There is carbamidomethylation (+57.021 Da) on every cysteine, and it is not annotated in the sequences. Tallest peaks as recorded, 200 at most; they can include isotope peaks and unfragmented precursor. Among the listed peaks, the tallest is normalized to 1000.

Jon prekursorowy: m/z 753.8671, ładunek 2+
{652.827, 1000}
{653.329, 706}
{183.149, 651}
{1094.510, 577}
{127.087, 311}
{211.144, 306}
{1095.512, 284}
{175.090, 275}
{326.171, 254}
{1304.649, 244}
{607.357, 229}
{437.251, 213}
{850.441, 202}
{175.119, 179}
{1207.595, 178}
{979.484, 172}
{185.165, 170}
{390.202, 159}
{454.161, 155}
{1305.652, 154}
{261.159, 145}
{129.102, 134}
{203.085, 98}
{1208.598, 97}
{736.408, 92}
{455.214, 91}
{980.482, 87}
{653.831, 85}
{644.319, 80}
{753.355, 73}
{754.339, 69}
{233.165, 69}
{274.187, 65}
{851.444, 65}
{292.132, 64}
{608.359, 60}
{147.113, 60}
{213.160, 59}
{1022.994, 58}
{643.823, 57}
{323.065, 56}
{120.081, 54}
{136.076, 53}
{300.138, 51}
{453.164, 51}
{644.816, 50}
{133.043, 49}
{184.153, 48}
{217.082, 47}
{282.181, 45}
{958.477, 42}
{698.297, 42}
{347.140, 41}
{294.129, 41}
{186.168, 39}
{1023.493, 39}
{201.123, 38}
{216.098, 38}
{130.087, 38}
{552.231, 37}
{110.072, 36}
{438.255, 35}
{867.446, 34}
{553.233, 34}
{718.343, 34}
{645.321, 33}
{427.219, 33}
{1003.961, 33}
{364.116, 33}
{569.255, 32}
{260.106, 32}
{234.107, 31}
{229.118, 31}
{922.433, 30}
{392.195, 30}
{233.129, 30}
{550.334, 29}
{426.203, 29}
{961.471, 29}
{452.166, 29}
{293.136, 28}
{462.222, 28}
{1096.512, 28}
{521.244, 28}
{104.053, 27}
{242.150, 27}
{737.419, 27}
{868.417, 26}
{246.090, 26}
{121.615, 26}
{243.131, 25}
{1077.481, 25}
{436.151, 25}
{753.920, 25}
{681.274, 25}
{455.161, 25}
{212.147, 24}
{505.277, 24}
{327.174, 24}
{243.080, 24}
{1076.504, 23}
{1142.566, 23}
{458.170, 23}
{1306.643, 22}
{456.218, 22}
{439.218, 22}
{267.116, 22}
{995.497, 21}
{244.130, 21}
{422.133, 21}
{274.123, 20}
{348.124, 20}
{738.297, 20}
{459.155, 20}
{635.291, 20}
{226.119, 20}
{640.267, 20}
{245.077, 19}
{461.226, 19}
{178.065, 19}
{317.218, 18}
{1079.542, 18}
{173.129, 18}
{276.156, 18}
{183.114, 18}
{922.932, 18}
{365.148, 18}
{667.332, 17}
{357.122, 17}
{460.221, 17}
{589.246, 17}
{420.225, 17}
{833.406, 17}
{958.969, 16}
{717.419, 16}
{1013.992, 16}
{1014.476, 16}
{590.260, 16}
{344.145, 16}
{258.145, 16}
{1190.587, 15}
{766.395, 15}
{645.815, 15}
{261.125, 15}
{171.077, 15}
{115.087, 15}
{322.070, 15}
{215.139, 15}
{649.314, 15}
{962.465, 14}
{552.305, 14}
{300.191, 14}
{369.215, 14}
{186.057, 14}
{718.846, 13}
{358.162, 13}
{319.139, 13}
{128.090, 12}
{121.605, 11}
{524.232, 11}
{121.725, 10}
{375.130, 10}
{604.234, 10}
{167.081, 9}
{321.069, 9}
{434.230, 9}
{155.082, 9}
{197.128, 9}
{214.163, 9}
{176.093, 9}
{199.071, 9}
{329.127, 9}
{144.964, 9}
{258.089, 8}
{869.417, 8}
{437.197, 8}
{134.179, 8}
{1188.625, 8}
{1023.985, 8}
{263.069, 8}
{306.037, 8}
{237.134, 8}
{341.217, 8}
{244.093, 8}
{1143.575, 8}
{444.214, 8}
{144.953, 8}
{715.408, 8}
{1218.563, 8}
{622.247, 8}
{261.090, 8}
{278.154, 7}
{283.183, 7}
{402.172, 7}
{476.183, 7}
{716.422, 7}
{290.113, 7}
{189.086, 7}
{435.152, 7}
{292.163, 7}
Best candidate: AMPLDENEGIYVR
Certainty: very high
Modified residues: none
Chemical formula: C65H103N17O22S
Theoretical neutral mass: 1505.7184 Da
Precursor error: +0.8 ppm
Backbone bonds with an ion: 11 of 12
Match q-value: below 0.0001
Peak assignments:
* 652.827 = y(11)^2+
* 653.329 = y(11)^2+ isotope
* 183.149 = internal PL-28
* 1094.510 = y(9)
* 211.144 = internal PL
* 1095.512 = y(9) isotope
* 175.090 = a(2)
* 326.171 = internal PLD
* 1304.649 = y(11)
* 607.357 = y(5)
* 437.251 = y(3)
* 850.441 = y(7)
* 175.119 = y(1)
* 1207.595 = y(10)
* 979.484 = y(8)
* 1305.652 = y(11) isotope
* 203.085 = b(2)
* 1208.598 = y(10) isotope
* 455.214 = internal PLDE
* 980.482 = y(8) isotope
* 653.831 = y(11)^2+ 2nd isotope
* 644.319 = y(11)-17^2+
* 274.187 = y(2)
* 851.444 = y(7) isotope
* 608.359 = y(5) isotope
* 643.823 = y(11)-18^2+
* 136.076 = imm. Y
* 300.138 = b(3)
* 644.816 = y(11)-17^2+ isotope
* 184.153 = internal PL-28 isotope
* 217.082 = internal DE-28
* 698.297 = internal PLDENE
* 201.123 = internal LD-28
* 216.098 = internal EN-28
* 438.255 = y(3) isotope
* 718.343 = y(12)^2+
* 645.321 = y(11)-17^2+ 2nd isotope
* 569.255 = internal PLDEN
* 229.118 = internal LD
* 550.334 = y(4)
* 961.471 = y(8)-18
* 1096.512 = y(9) 2nd isotope
* 104.053 = imm. M
* 1077.481 = y(9)-17
* 212.147 = internal PL isotope
* 327.174 = internal PLD isotope
* 1076.504 = y(9)-18
* 456.218 = internal PLDE isotope
* 245.077 = internal DE
* 420.225 = y(3)-17
* 718.846 = y(12)^2+ isotope
* 358.162 = internal LDE
* 176.093 = a(2) isotope
* 244.093 = internal EN

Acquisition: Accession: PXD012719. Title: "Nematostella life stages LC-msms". Sampled organism(s): Nematostella vectensis. Enzymatic digestion was performed using trypsin. Precursors were fragmented using HCD; instrument: Q Exactive.